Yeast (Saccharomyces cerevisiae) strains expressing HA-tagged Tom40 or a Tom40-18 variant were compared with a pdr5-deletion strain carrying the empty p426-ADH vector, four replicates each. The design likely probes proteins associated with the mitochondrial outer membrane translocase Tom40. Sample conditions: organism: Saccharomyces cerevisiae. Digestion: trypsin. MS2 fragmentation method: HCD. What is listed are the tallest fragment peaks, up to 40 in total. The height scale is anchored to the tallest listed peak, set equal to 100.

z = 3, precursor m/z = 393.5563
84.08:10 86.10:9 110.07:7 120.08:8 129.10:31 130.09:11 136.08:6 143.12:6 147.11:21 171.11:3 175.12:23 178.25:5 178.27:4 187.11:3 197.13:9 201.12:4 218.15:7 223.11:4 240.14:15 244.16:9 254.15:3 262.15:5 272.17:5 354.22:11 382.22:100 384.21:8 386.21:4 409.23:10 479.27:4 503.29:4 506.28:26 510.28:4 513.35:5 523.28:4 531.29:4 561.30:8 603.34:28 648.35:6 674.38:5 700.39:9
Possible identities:
1. RGPAPPPPPHR (confidence 0.99)
PTMs: none
Elemental formula: C53H83N19O12
Calculated monoisotopic mass: 1177.6469 Da
Explained intensity: 52%
Cleavages seen: 6 of 10
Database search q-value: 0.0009
Observed mass: 1177.647 Da
Peak assignments:
175.12,y1+
409.23,y3+
506.28,y4+
603.34,y5+
700.39,y6+
382.22,b4+
479.27,b5+
240.14,b5++
354.22,a4+
110.07,imm. H